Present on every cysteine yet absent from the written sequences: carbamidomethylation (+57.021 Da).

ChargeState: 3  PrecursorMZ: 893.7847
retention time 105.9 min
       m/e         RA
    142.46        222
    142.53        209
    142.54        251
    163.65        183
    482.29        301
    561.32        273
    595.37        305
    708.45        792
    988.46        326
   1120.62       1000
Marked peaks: [(482.29, "y4"), (595.37, "y5"), (708.45, "y6"), (1120.62, "y9"), (988.46, "b9")]
Possible identities:
1) LVGSHM[Oxidation]AEFLQTGGDPEWLLGLHR | possible
Precursor neutral mass: 2678.332 Da

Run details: The origin of the sample is Homo sapiens. enzyme=trypsin. Spectra from Orbitrap Fusion, fragmentation method HCD.